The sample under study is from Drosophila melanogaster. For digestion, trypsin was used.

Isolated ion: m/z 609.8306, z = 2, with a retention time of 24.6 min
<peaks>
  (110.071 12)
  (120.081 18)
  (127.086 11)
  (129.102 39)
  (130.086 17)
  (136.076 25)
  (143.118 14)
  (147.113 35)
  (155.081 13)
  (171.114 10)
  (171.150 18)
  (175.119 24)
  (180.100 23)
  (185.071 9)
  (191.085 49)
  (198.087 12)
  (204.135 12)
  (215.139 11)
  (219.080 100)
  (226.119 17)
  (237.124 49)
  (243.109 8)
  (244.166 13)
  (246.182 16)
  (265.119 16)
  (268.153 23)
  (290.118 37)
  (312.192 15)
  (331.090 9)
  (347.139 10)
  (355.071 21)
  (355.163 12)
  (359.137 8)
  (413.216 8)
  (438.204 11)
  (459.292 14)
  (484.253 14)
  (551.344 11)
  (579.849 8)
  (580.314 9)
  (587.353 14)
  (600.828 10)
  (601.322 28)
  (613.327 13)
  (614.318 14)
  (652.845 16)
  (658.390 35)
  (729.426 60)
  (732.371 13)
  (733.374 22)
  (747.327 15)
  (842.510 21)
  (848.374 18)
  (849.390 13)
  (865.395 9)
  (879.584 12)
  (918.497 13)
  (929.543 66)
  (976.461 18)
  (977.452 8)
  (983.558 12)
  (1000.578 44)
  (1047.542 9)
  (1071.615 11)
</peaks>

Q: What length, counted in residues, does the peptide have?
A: 12 residues.

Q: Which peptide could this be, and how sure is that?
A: M[Oxidation]AASLAAQNVVK - 99%

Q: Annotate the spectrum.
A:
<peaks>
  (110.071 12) [?]
  (120.081 18) [?]
  (127.086 11) [?]
  (129.102 39) [y1-H2O]
  (130.086 17) [y1-NH3]
  (136.076 25) [?]
  (143.118 14) [?]
  (147.113 35) [y1]
  (155.081 13) [b2-CH4SO]
  (171.114 10) [?]
  (171.150 18) [?]
  (175.119 24) [?]
  (180.100 23) [?]
  (185.071 9) [?]
  (191.085 49) [a2]
  (198.087 12) [?]
  (204.135 12) [?]
  (215.139 11) [?]
  (219.080 100) [b2]
  (226.119 17) [b3-CH4SO]
  (237.124 49) [?]
  (243.109 8) [internal QN]
  (244.166 13) [?]
  (246.182 16) [y2]
  (265.119 16) [?]
  (268.153 23) [?]
  (290.118 37) [b3]
  (312.192 15) [?]
  (331.090 9) [?]
  (347.139 10) [?]
  (355.071 21) [?]
  (355.163 12) [?]
  (359.137 8) [b4-H2O]
  (413.216 8) [internal AQNV]
  (438.204 11) [?]
  (459.292 14) [y4]
  (484.253 14) [?]
  (551.344 11) [?]
  (579.849 8) [?]
  (580.314 9) [?]
  (587.353 14) [y5]
  (600.828 10) [precursor-H2O²⁺]
  (601.322 28) [precursor-NH3²⁺]
  (613.327 13) [?]
  (614.318 14) [?]
  (652.845 16) [?]
  (658.390 35) [y6]
  (729.426 60) [y7]
  (732.371 13) [?]
  (733.374 22) [?]
  (747.327 15) [?]
  (842.510 21) [y8]
  (848.374 18) [?]
  (849.390 13) [?]
  (865.395 9) [?]
  (879.584 12) [?]
  (918.497 13) [?]
  (929.543 66) [y9]
  (976.461 18) [?]
  (977.452 8) [?]
  (983.558 12) [y10-NH3]
  (1000.578 44) [y10]
  (1047.542 9) [?]
  (1071.615 11) [y11]
</peaks>

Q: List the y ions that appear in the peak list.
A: y1, y2, y4, y5, y6, y7, y8, y9, y10 and y11.

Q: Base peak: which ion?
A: m/z 219.080 is b2: the first 2 residues (MA), charge 1+.

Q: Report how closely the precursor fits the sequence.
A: Expected m/z 609.8292; deviation +2.3 ppm.